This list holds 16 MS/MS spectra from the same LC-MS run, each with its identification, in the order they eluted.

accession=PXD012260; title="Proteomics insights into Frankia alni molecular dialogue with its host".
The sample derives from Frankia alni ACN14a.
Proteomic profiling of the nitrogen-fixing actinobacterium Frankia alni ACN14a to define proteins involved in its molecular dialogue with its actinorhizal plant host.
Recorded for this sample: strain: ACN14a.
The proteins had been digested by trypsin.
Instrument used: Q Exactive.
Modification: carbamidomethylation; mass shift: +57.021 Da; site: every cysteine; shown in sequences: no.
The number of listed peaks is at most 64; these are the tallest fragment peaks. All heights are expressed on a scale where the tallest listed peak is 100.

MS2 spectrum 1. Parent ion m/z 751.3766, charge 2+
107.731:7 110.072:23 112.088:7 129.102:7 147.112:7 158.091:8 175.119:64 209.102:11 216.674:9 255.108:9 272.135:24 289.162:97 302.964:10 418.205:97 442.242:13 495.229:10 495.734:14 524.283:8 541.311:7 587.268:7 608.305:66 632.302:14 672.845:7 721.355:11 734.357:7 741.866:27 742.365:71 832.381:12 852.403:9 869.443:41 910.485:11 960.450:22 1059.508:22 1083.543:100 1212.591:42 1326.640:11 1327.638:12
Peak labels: 112.088 -> imm. R-NH3; 158.091 -> y1-NH3; 175.119 -> y1; 272.135 -> y2-NH3; 289.162 -> y2; 418.205 -> y3; 442.242 -> b4; 524.283 -> b5-NH3; 541.311 -> b5; 608.305 -> y10++; 632.302 -> y5; 741.866 -> parent-H2O++; 742.365 -> parent-NH3++; 832.381 -> y7; 869.443 -> b8; 960.450 -> y8; 1059.508 -> y9; 1083.543 -> b10; 1212.591 -> b11; 1326.640 -> b12; 1327.638 -> b12 iso1
ID: LGDRVQAEVDENR selected as M+1, probability 99%
Elemental formula: C60H101N21O24 | Precursor neutral mass: 1500.739 Da (M+1 peak) | Order not shown by the fragments: L1-D3, A7-E8, V9-D10

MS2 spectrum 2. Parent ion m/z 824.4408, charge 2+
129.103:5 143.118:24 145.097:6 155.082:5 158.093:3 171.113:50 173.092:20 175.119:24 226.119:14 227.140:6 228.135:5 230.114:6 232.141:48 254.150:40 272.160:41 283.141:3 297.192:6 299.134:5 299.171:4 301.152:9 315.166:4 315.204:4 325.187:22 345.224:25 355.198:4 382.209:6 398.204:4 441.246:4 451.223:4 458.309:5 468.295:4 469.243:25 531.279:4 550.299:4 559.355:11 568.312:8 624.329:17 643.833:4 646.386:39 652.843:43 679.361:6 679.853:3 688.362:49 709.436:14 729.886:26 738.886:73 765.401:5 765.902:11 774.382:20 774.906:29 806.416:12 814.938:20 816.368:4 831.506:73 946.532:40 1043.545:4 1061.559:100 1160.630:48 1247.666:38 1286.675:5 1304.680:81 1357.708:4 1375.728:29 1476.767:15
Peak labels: 143.118 -> a2; 145.097 -> internal AT-CO; 155.082 -> internal AT-H2O; 158.093 -> y1-NH3; 171.113 -> b2; 173.092 -> internal AT; 175.119 -> y1; 230.114 -> internal TAG; 232.141 -> y2; 254.150 -> b3-H2O; 272.160 -> b3; 301.152 -> internal DGK; 315.166 -> internal AGSV; 325.187 -> b4-H2O; 345.224 -> y3; 382.209 -> b5-H2O; 458.309 -> y4; 469.243 -> b6-H2O; 531.279 -> y10++; 559.355 -> y5; 568.312 -> b7-H2O; 624.329 -> y12++; 643.833 -> y13-H2O++; 646.386 -> y6; 652.843 -> y13++; 679.361 -> y14-H2O++; 679.853 -> y14-NH3++; 688.362 -> y14++; 729.886 -> y15-H2O++; 738.886 -> y15++; 765.401 -> y16-H2O++; 765.902 -> y16-H2O++ iso1; 814.938 -> parent-H2O++; 816.368 -> b9; 831.506 -> y8; 946.532 -> y9; 1043.545 -> y10-H2O; 1061.559 -> y10; 1160.630 -> y11; 1247.666 -> y12; 1286.675 -> y13-H2O; 1304.680 -> y13; 1357.708 -> y14-H2O; 1375.728 -> y14; 1476.767 -> y15
ID: VATAGSVDDGKSTLIGR selected as M+1, probability 99%
Elemental formula: C68H119N21O26 | Precursor neutral mass: 1646.867 Da (M+1 peak) | Order not shown by the fragments: V1-A2, G10-K11

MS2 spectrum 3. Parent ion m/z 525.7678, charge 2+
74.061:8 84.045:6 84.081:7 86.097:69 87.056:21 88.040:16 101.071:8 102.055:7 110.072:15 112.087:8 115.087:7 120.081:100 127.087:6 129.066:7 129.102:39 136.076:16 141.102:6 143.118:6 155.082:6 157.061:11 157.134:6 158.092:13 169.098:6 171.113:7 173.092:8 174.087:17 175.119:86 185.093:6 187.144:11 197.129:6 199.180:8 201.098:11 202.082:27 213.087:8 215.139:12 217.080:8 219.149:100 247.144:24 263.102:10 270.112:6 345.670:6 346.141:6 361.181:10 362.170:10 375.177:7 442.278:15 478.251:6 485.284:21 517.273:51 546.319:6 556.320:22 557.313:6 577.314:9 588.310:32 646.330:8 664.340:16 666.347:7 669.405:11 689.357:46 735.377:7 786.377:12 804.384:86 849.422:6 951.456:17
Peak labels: 74.061 -> imm. T; 88.040 -> imm. D; 101.071 -> internal AG-CO; 112.087 -> imm. R-NH3; 120.081 -> imm. F; 129.066 -> internal AG; 143.118 -> internal VA-CO; 155.082 -> internal TA-H2O; 158.092 -> y1-NH3; 171.113 -> internal VA; 173.092 -> internal TA; 175.119 -> y1; 217.080 -> internal DT; 219.149 -> a2; 247.144 -> b2; 263.102 -> internal FD; 361.181 -> y3; 362.170 -> b3; 517.273 -> y5; 588.310 -> y6; 689.357 -> y7; 786.377 -> y8-H2O; 804.384 -> y8; 951.456 -> y9
ID: VFDTAGVADR, probability 99%
Elemental formula: C45H71N13O16 | Mass error: +6.5 ppm | Precursor neutral mass: 1049.521 Da | Order not shown by the fragments: G6-V7, A8-D9

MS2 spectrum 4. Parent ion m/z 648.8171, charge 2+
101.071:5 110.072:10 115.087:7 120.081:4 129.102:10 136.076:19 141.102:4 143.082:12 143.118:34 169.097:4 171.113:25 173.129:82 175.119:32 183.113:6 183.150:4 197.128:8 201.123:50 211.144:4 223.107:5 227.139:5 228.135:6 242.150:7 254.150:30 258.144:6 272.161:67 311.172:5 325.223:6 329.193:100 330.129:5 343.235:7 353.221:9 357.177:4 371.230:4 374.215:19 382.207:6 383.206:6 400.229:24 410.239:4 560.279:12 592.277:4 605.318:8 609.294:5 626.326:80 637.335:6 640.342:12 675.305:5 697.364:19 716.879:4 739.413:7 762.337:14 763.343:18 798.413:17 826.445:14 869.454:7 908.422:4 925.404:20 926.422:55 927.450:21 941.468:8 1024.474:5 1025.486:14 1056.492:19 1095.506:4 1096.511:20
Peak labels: 136.076 -> imm. Y; 173.129 -> a2; 175.119 -> y1; 183.113 -> b2-H2O; 201.123 -> b2; 254.150 -> b3-H2O; 272.161 -> b3; 343.235 -> a4; 353.221 -> b4-H2O; 371.230 -> b4; 374.215 -> y4; 560.279 -> y6; 675.305 -> y7; 762.337 -> y8; 763.343 -> y8 iso1; 925.404 -> y9; 1024.474 -> y10; 1025.486 -> y10 iso1; 1095.506 -> y11; 1096.511 -> y11 iso1
ID: SIAVYSDADAGAR selected as M+1, probability 99%
Elemental formula: C54H86N16O21 | Precursor neutral mass: 1295.620 Da (M+1 peak) | Order not shown by the fragments: S1-I2, A8-D9, A10-A12

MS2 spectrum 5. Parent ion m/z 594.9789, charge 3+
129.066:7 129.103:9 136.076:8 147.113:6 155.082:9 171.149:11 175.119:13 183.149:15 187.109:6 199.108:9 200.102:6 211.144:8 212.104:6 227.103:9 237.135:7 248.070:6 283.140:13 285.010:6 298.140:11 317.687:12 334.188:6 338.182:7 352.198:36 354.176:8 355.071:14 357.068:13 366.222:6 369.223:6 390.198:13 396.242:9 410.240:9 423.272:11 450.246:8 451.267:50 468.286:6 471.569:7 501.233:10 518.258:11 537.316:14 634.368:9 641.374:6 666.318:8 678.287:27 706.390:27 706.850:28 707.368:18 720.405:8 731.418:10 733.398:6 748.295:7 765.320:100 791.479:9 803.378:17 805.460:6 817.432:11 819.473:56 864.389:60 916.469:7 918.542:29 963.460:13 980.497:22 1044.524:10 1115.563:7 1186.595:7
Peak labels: 129.103 -> y1-H2O; 147.113 -> y1; 187.109 -> internal VS; 199.108 -> internal PT; 237.135 -> internal HV; 248.070 -> internal SC; 334.188 -> b3-H2O; 338.182 -> internal THV; 352.198 -> b3; 390.198 -> y3; 410.240 -> b8++; 423.272 -> a4; 451.267 -> b4; 468.286 -> internal PTGLV; 501.233 -> y4-NH3; 518.258 -> y4; 678.287 -> y5; 706.390 -> b7; 748.295 -> y6-NH3; 765.320 -> y6; 791.479 -> a8; 819.473 -> b8; 864.389 -> y7; 918.542 -> b9; 963.460 -> y8
ID: ITHVPTGLVVSCQNEK selected as M+1, probability 99%
Elemental formula: C76H128N22O25S | Precursor neutral mass: 1781.915 Da (M+1 peak) | Order not shown by the fragments: I1-H3, P5-G7, N14-E15

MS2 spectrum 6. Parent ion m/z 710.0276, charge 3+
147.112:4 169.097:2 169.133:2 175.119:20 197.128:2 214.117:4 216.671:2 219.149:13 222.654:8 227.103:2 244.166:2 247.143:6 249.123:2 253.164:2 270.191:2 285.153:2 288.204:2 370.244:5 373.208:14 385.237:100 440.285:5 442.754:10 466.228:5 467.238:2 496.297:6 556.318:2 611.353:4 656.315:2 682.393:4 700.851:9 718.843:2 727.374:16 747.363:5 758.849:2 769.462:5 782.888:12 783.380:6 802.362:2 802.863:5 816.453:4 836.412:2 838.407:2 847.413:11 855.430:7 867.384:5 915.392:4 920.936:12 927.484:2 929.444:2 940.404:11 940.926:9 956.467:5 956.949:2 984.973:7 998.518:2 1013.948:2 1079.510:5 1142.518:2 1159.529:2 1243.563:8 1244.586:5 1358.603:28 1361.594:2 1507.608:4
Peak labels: 169.133 -> internal PV-CO; 175.119 -> y1; 197.128 -> internal PV; 222.654 -> y3++; 253.164 -> b2-NH3; 270.191 -> b2; 385.237 -> y6++; 442.754 -> y7++; 556.318 -> y4-NH3; 700.851 -> y12++; 727.374 -> b7; 769.462 -> y6; 836.412 -> y15++; 838.407 -> b9-NH3; 855.430 -> b9; 920.936 -> y17-NH3++; 929.444 -> y17++; 1142.518 -> y9-NH3; 1243.563 -> b12; 1358.603 -> b13
ID: LRDAGVDGAICDDPVEIRR selected as M+1, probability 90%
Elemental formula: C87H147N29O31S | Precursor neutral mass: 2127.061 Da (M+1 peak) | Order not shown by the fragments: L1-R2, D3-A4, G5-D7, G8-A9, I10-D12, P14-E16, I17-R18

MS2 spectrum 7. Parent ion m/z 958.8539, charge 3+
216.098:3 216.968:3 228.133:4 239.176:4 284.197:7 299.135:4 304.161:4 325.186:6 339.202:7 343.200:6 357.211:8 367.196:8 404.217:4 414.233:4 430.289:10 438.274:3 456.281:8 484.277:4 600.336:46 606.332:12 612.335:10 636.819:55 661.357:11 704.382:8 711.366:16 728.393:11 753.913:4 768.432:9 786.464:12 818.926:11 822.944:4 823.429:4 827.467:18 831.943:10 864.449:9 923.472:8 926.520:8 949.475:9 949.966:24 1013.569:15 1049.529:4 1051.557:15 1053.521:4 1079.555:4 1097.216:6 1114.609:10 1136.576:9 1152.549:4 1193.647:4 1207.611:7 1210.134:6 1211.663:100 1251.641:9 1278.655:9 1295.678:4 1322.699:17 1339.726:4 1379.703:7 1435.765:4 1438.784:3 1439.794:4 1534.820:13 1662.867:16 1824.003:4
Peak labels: 216.098 -> internal ASG; 228.133 -> internal VQ; 284.197 -> b3; 325.186 -> internal VQP; 404.217 -> y4; 414.233 -> y8++; 438.274 -> b5-H2O; 456.281 -> b5; 484.277 -> internal PTSVV; 600.336 -> y6; 606.332 -> y12++; 612.335 -> internal PTSVVQ; 661.357 -> y13-H2O++; 711.366 -> y7-NH3; 728.393 -> y7; 822.944 -> b17-H2O++; 823.429 -> b17-NH3++; 827.467 -> y8; 831.943 -> b17++; 923.472 -> b10; 926.520 -> y9; 1013.569 -> y10; 1051.557 -> b11; 1114.609 -> y11; 1193.647 -> y12-H2O; 1211.663 -> y12; 1295.678 -> y26++; 1322.699 -> y13-NH3; 1339.726 -> y13; 1435.765 -> b15; 1438.784 -> y14; 1439.794 -> y14 iso1; 1534.820 -> b16; 1662.867 -> b17
ID: IAVTAASGDHKPTSVVQPTSVVQPVDAAK selected as M+1, probability 99%
Elemental formula: C125H209N35O42 | Precursor neutral mass: 2873.540 Da (M+1 peak) | Order not shown by the fragments: I1-V3, T4-A5, A6-H10, P12-V15, P24-V25, D26-K29

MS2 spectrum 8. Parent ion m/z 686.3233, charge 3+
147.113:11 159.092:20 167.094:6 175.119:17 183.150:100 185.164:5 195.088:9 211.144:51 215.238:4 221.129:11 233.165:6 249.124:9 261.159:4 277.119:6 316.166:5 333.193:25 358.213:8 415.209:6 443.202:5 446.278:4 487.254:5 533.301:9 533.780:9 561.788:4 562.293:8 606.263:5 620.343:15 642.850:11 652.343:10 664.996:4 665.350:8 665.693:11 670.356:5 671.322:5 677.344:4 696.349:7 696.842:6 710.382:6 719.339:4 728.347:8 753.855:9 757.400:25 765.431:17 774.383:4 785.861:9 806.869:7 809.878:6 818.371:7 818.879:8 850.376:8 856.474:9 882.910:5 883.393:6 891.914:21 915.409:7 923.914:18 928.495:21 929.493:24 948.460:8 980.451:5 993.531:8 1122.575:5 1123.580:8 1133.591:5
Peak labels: 147.113 -> y1; 159.092 -> imm. W; 183.150 -> a2; 211.144 -> b2; 233.165 -> internal LF-CO; 249.124 -> internal FE-CO; 261.159 -> internal LF; 277.119 -> internal FE; 316.166 -> y2-NH3; 333.193 -> y2; 358.213 -> b3; 446.278 -> y3; 487.254 -> b4; 533.301 -> y4; 561.788 -> y9-H2O++; 620.343 -> y5; 664.996 -> parent-CH4SO+++; 671.322 -> y12++; 696.349 -> y13-CH4SO++; 719.339 -> y13-H2O++; 728.347 -> y13++; 753.855 -> y14-CH4SO++; 757.400 -> y6; 785.861 -> y14++; 850.376 -> y15++; 856.474 -> y7; 891.914 -> y16-CH4SO++; 915.409 -> y16-NH3++; 923.914 -> y16++; 948.460 -> y17-CH4SO++; 980.451 -> y17++; 993.531 -> y8; 1133.591 -> y10-CH4SO
ID: PLFEDNGSGM(ox)HVHSSLWK, probability 99%
Elemental formula: C91H133N25O28S | Mass error: +0.4 ppm | Precursor neutral mass: 2055.948 Da | Order not shown by the fragments: G7-M10

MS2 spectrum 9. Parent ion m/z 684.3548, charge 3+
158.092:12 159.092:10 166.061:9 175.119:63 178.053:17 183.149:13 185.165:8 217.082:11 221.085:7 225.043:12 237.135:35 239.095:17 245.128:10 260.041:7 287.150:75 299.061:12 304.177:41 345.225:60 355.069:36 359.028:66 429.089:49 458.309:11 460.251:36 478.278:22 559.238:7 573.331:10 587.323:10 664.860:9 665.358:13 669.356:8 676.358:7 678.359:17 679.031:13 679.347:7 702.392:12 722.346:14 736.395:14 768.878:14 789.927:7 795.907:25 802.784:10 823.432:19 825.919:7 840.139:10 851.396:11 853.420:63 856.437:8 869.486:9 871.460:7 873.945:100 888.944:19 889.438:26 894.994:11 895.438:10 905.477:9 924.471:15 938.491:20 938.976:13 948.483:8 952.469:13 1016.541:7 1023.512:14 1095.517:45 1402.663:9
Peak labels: 158.092 -> y1-NH3; 175.119 -> y1; 245.128 -> internal PF; 287.150 -> b2-NH3; 304.177 -> b2; 345.225 -> y3; 460.251 -> y4; 478.278 -> b8++; 664.860 -> b11++; 665.358 -> b11++ iso1; 702.392 -> b6; 722.346 -> y6; 768.878 -> y13++; 795.907 -> b13++; 851.396 -> y7; 853.420 -> b14++; 873.945 -> y15++; 888.944 -> b15++; 889.438 -> b15++ iso1; 1095.517 -> y9
ID: FRPLTSPRPFEFDDAVR selected as M+1, probability 99%
Elemental formula: C94H140N26O26 | Precursor neutral mass: 2050.043 Da (M+1 peak) | Order not shown by the fragments: F1-R2, P3-L4, T5-S6, P7-R8, P9-F10, F12-D13

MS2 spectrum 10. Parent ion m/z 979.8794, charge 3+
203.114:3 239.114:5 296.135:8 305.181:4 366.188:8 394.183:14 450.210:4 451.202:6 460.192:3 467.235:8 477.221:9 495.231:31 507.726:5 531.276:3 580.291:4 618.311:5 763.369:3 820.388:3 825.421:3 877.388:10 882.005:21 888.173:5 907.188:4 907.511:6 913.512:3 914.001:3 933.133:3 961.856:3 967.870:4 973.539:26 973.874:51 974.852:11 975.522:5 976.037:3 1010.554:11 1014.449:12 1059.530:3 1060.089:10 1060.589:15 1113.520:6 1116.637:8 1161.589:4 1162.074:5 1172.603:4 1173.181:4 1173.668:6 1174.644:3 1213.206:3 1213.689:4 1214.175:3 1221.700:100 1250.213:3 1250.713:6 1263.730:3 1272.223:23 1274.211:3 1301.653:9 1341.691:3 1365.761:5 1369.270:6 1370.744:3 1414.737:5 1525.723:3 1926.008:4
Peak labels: 239.114 -> b3-H2O; 296.135 -> internal GHT; 366.188 -> a4; 394.183 -> b4; 467.235 -> a5; 477.221 -> b5-H2O; 495.231 -> b5; 882.005 -> y16++; 973.539 -> parent-H2O+++; 973.874 -> parent-NH3+++; 1010.554 -> y19++; 1060.089 -> y20++; 1060.589 -> y20++ iso1; 1116.637 -> y21++; 1173.181 -> y22++; 1221.700 -> y23++; 1272.223 -> y24++; 1365.761 -> y13; 1369.270 -> y26++
ID: AQGHTPLLVAADLQRPNAVNQLQVVGAR selected as M+1, probability 90%
Elemental formula: C127H214N42O38 | Precursor neutral mass: 2936.616 Da (M+1 peak) | Order not shown by the fragments: A1-Q2, G3-H4, A10-D12, L13-R15, P16-R28

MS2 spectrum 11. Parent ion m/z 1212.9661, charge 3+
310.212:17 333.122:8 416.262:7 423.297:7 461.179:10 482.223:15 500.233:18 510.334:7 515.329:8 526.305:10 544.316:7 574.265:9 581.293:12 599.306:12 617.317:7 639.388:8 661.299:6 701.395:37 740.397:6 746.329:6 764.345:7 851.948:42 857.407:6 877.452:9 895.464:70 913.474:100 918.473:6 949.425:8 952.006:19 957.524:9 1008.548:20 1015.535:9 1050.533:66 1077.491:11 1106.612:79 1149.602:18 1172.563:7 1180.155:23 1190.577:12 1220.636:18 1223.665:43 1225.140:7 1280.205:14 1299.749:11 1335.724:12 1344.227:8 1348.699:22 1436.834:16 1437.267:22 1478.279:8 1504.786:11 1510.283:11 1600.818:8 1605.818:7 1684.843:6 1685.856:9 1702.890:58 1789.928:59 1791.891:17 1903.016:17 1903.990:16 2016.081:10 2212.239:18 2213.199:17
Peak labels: 310.212 -> internal PVL; 333.122 -> internal M(ox)GQ; 416.262 -> y4; 423.297 -> internal PVLI; 461.179 -> internal M(ox)GQQ; 500.233 -> b5-H2O; 515.329 -> y5; 599.306 -> b6-H2O; 617.317 -> b6; 701.395 -> y7; 746.329 -> b7-H2O; 764.345 -> b7; 851.948 -> y17++; 895.464 -> y18++; 913.474 -> y9; 949.425 -> b9; 952.006 -> y19++; 1008.548 -> y20++; 1050.533 -> y10; 1077.491 -> b10; 1106.612 -> y22++; 1149.602 -> y11; 1172.563 -> b11-H2O; 1180.155 -> y23++; 1190.577 -> b11; 1220.636 -> y12; 1223.665 -> y24++; 1280.205 -> y25++; 1335.724 -> y26-NH3++; 1344.227 -> y26++; 1348.699 -> y13; 1504.786 -> y15; 1510.283 -> y29++; 1605.818 -> y16; 1685.856 -> y17-NH3; 1702.890 -> y17; 1789.928 -> y18; 1903.016 -> y19; 2016.081 -> y20; 2212.239 -> y22
ID: DLSTTVM(ox)GQQISFPVLISPTGVQAVHPDGEVAVAR selected as M+1, probability 99%
Elemental formula: C159H259N43O52S | Precursor neutral mass: 3635.876 Da (M+1 peak) | Order not shown by the fragments: D1-V6, G8-Q9, P14-V15, G21-V22, P27-D28, G29-E30, A32-R35

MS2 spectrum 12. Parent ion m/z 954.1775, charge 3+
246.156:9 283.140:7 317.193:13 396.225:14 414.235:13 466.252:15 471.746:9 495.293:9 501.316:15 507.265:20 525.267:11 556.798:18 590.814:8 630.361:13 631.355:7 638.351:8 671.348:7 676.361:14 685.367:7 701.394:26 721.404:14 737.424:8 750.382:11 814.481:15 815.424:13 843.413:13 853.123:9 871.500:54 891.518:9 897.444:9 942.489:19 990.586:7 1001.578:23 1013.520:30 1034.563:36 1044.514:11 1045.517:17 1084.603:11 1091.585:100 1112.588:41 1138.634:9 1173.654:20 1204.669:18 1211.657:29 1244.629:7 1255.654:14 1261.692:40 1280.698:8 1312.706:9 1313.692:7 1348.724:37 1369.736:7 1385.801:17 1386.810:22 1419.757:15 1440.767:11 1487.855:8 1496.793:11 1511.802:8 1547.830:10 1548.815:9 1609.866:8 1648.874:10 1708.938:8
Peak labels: 246.156 -> y2; 317.193 -> y3; 471.746 -> b8++; 501.316 -> y5; 507.265 -> b9++; 556.798 -> b10++; 630.361 -> y6; 631.355 -> y13++; 676.361 -> b13-H2O++; 685.367 -> b13++; 701.394 -> y7; 814.481 -> y8; 815.424 -> a7; 843.413 -> b7; 871.500 -> y9; 942.489 -> b8; 1013.520 -> b9; 1034.563 -> y10; 1091.585 -> y11; 1112.588 -> b10; 1204.669 -> y12; 1211.657 -> b11; 1261.692 -> y13; 1312.706 -> b12; 1348.724 -> y14; 1369.736 -> b13; 1419.757 -> y15; 1440.767 -> b14; 1511.802 -> b15; 1547.830 -> y17; 1648.874 -> y18
ID: MRIEQGQVAVVTGAASGIGYGLAEALAAR selected as M+1, probability 99%
Elemental formula: C123H207N37O39S | Precursor neutral mass: 2859.511 Da (M+1 peak) | Order not shown by the fragments: M1-Q7, A25-L26, A28-R29

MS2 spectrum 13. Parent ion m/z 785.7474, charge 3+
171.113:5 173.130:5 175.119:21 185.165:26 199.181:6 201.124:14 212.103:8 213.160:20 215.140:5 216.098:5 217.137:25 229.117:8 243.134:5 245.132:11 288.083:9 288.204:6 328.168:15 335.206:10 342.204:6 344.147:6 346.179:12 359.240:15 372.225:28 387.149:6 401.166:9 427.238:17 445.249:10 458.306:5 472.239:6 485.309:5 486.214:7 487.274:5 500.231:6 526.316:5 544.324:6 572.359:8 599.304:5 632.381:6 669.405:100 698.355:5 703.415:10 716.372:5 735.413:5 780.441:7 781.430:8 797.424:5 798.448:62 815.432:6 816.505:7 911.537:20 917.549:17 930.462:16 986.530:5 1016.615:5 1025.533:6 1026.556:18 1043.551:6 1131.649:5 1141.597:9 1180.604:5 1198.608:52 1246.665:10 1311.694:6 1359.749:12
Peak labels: 171.113 -> internal IG; 173.130 -> internal TV-CO; 175.119 -> y1; 201.124 -> internal TV; 212.103 -> internal PN; 215.140 -> internal IT; 217.137 -> a2; 229.117 -> internal DL; 243.134 -> internal IE; 245.132 -> b2; 288.083 -> internal GDD; 288.204 -> y2; 328.168 -> b3-H2O; 335.206 -> y6++; 342.204 -> internal DLI; 344.147 -> internal DDI; 346.179 -> b3; 359.240 -> y3; 387.149 -> internal GDVD; 401.166 -> internal IGDD; 427.238 -> b4-H2O; 445.249 -> b4; 458.306 -> y4; 544.324 -> b5; 572.359 -> y5; 669.405 -> y6; 698.355 -> b7-H2O; 716.372 -> b7; 780.441 -> y7-H2O; 781.430 -> y7-NH3; 797.424 -> b8-H2O; 798.448 -> y7; 815.432 -> b8; 911.537 -> y8; 930.462 -> b9; 1025.533 -> b10-H2O; 1026.556 -> y9; 1043.551 -> b10; 1141.597 -> y10; 1180.604 -> y11-H2O; 1198.608 -> y11; 1311.694 -> y12
ID: MITVVGDVDLIGDDIEPNVALR selected as M+1, probability 99%
Elemental formula: C102H172N26O35S | Precursor neutral mass: 2354.220 Da (M+1 peak) | Order not shown by the fragments: M1-I2, G6-D7

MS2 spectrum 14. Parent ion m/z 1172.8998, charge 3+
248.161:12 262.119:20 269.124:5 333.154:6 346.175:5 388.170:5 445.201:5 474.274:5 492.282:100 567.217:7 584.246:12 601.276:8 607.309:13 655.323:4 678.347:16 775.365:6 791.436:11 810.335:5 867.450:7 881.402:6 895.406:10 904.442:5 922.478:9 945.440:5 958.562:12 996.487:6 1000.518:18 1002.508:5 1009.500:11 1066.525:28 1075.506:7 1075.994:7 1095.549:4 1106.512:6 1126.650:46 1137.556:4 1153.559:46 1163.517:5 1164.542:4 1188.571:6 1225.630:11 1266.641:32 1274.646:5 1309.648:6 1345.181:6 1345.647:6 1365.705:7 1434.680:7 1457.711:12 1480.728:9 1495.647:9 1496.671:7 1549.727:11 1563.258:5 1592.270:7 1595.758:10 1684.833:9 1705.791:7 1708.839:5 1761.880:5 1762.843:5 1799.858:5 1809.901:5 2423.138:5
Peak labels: 248.161 -> y2; 262.119 -> b2; 269.124 -> internal GPN; 333.154 -> b3; 346.175 -> internal PFT; 474.274 -> y4-H2O; 492.282 -> y4; 584.246 -> b6-NH3; 601.276 -> b6; 607.309 -> y5; 678.347 -> y6; 791.436 -> y7; 810.335 -> b8-NH3; 895.406 -> b16-NH3++; 922.478 -> y8; 1009.500 -> y9; 1066.525 -> y10; 1075.506 -> b19++; 1137.556 -> y21-NH3++; 1153.559 -> y11; 1266.641 -> y12; 1365.705 -> y13; 1457.711 -> y26++; 1480.728 -> y14; 1495.647 -> b13; 1563.258 -> y28++; 1595.758 -> y15; 1705.791 -> b15; 1708.839 -> y16; 1809.901 -> y17
ID: FNAGPNPEAYYRDPITIDDVLSGSMIADPFTK selected as M+2, probability 98%
Elemental formula: C158H236N38O51S | Precursor neutral mass: 3515.678 Da (M+2 peak) | Order not shown by the fragments: F1-N2, P5-N6, P7-D13, P14-I15, P29-F30, T31-K32

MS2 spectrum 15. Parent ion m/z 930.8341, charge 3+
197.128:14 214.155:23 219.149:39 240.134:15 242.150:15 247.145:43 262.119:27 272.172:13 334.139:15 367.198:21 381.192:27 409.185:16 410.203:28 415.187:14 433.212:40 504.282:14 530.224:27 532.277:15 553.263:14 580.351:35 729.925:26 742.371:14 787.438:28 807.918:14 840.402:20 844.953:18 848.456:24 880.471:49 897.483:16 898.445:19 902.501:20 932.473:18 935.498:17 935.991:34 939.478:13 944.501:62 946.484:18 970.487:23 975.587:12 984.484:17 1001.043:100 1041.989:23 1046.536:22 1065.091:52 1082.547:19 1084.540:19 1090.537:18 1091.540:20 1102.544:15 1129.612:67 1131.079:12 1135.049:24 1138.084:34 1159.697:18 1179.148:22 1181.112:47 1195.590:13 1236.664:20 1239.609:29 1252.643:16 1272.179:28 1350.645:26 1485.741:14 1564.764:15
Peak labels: 214.155 -> internal LQ-CO; 219.149 -> a2; 242.150 -> internal LQ; 247.145 -> b2; 272.172 -> y2; 334.139 -> internal FAD; 433.212 -> b4; 504.282 -> a5; 532.277 -> b5; 580.351 -> y10++; 729.925 -> y13++; 787.438 -> y14++; 844.953 -> y15++; 848.456 -> y23+++; 880.471 -> y16++; 897.483 -> y24+++; 902.501 -> b8; 935.498 -> y17-H2O++; 935.991 -> y17-NH3++; 944.501 -> y17++; 1001.043 -> y18++; 1065.091 -> y19++; 1129.612 -> y20++; 1159.697 -> y10; 1179.148 -> y21++; 1236.664 -> y22++; 1272.179 -> y23++
ID: VFADVEKLQADDIADAIAYIVTRPR selected as M+1, probability 99%
Elemental formula: C125H201N33O39 | Precursor neutral mass: 2789.480 Da (M+1 peak) | Order not shown by the fragments: I13-D15, A16-R23, P24-R25

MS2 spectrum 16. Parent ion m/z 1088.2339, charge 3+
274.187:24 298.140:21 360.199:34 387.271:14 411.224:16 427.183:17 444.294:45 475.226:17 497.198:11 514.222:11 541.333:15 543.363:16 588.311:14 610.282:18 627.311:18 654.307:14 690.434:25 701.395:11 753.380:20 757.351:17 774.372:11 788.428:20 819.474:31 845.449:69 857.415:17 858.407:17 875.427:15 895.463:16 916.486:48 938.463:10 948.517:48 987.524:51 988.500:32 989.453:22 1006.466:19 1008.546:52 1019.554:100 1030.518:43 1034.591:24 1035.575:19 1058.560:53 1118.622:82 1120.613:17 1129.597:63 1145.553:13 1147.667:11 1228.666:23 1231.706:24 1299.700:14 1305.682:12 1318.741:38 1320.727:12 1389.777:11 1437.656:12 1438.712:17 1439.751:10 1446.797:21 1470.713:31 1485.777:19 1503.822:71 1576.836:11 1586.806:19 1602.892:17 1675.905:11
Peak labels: 298.140 -> internal PAE; 360.199 -> y3; 411.224 -> internal ELPA; 475.226 -> y4; 588.311 -> y5; 701.395 -> y6; 788.428 -> y7; 845.449 -> y8; 895.463 -> b8; 916.486 -> y9; 987.524 -> y10; 1008.546 -> b9; 1058.560 -> y11; 1129.597 -> y12; 1228.666 -> y13; 1299.700 -> y14; 1305.682 -> b12; 1485.777 -> y16; 1576.836 -> b15; 1586.806 -> y17; 1675.905 -> b16
ID: GRPELVNELPAELSAVTGEAVAAAAGSLLDQGR selected as M+1, probability 90%
Elemental formula: C139H233N41O49 | Precursor neutral mass: 3261.680 Da (M+1 peak) | Order not shown by the fragments: G1-E8, P10-E12, L13-A15, G18-E19, Q31-R33